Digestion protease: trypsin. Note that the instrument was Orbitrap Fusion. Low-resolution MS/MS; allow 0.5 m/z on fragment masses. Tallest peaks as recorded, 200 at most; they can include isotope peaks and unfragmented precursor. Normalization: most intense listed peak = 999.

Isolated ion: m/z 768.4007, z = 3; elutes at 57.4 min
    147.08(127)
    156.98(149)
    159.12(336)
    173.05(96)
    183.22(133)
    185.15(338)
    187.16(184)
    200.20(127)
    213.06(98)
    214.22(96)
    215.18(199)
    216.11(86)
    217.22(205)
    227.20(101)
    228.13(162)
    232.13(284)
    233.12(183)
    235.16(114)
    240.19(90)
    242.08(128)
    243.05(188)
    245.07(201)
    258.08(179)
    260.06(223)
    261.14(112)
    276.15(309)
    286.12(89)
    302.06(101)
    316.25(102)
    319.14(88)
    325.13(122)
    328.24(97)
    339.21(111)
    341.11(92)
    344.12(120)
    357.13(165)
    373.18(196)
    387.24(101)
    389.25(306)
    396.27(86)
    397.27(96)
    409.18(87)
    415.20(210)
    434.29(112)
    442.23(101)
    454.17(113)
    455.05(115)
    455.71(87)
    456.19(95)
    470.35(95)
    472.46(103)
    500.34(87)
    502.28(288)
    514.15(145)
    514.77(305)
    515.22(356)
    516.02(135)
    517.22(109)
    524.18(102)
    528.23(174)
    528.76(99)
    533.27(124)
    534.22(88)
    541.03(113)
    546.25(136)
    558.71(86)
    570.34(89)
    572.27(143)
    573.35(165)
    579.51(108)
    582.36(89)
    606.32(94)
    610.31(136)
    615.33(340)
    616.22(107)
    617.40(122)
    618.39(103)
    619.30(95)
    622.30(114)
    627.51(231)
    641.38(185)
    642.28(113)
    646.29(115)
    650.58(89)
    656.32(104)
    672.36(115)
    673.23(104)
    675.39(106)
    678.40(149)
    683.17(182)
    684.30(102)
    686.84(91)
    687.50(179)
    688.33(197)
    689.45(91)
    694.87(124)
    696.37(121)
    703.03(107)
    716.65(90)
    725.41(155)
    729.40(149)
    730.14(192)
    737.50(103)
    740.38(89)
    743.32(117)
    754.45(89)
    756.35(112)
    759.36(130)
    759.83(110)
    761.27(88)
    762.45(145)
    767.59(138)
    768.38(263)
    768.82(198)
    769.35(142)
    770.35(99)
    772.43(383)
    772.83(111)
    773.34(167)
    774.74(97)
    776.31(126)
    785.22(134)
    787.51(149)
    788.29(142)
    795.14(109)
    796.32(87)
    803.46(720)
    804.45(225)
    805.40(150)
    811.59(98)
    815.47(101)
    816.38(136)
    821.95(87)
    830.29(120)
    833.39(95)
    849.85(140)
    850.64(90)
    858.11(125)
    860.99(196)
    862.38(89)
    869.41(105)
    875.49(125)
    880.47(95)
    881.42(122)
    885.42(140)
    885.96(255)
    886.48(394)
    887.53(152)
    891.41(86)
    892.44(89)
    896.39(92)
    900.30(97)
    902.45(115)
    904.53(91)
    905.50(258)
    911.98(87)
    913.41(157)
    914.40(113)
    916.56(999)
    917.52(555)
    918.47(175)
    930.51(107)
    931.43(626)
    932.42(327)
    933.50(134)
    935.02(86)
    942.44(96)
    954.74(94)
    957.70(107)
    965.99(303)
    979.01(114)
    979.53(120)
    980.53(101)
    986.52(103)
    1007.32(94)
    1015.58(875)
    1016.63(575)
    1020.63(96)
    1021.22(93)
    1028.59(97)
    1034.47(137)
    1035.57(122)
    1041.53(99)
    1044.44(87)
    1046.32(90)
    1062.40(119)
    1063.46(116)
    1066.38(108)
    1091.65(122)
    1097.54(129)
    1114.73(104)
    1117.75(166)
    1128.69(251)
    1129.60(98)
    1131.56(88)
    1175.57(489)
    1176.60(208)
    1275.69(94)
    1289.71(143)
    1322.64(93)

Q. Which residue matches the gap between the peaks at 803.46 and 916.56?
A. The gap is 113.10, which matches leucine or isoleucine (L/I), residue mass 113.08.

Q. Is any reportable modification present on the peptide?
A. Yes. To be listed: carbamidomethylation on C1.

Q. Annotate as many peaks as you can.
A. 147.08 is y1 +K, 276.15 is y2 +E, 389.25 is y3 +I, 573.35 is y5 +AI, 688.33 is y6 +D, 803.46 is y7 +D, 916.56 is y8 +L, 1015.58 is y9 +V, 1128.69 is y10 +I, 1275.69 is y11 +F, 965.99 is y18(2+), 260.06 is b2 +C(cam)V, 373.18 is b3 +L, 615.33 is b5 +EL, 672.36 is b6 +G, 729.40 is b7 +G, 816.38 is b8 +S, 931.43 is b9 +D, 515.22 is b10(2+) +P, 1175.57 is b11 +F, 242.08 is b2-H2O, 913.41 is b9-H2O, 232.13 is a2, 502.28 is b4 or y4, 616.22 is b5 isotope, 689.45 is y6 isotope, 804.45 is y7 isotope, 914.40 is b9-H2O isotope, 917.52 is y8 isotope, 932.42 is b9 isotope, 1016.63 is y9 isotope, 1129.60 is y10 isotope, 1176.60 is b11 isotope

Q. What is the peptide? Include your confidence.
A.
1. C(cam)VLELGGSDPFIVLDDAIIEK - 99%

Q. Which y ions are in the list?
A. y1, y2, y3, y5, y6, y7, y8, y9, y10, y11 and y18.

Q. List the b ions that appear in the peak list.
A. b2, b3, b5, b6, b7, b8, b9, b10 and b11.